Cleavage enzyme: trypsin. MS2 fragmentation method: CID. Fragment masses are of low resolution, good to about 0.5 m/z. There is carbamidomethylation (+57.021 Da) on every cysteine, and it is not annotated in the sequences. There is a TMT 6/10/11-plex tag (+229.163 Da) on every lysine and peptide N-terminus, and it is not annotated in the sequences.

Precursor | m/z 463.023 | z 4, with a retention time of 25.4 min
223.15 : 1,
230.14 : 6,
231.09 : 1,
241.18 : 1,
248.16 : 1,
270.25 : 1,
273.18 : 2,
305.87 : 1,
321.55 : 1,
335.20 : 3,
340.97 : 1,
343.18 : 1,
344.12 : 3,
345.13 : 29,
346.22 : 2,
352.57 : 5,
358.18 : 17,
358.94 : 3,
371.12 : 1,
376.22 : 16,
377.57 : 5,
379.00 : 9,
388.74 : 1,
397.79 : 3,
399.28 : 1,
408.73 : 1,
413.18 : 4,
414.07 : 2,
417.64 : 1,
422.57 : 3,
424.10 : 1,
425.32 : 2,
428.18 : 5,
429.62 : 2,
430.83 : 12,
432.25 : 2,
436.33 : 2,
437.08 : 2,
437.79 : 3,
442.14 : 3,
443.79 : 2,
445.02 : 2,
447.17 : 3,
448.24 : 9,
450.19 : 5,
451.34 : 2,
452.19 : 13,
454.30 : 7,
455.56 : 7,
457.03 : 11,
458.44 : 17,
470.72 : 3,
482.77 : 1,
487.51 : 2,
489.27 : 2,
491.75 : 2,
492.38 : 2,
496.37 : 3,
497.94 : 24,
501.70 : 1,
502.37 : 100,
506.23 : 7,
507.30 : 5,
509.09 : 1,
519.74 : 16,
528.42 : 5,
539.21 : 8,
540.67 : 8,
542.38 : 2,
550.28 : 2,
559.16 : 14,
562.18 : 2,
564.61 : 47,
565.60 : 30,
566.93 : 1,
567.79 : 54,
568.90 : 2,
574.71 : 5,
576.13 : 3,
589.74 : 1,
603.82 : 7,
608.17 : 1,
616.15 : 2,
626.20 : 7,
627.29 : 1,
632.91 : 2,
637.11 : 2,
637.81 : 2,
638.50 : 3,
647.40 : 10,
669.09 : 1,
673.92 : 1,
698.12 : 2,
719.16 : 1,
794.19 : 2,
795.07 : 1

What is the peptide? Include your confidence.
DITRPSRPASYK
Conf.: 99%

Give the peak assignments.
ion	m/z
y1	376.22
y2	539.21
y3	626.20
y8++	567.79
y11+++	502.37
b1	345.13
b3	559.16
b6++	450.19
y1-H2O or b4++	358.18
y8+++ or b8-H2O+++	379.00
y3 iso1	627.29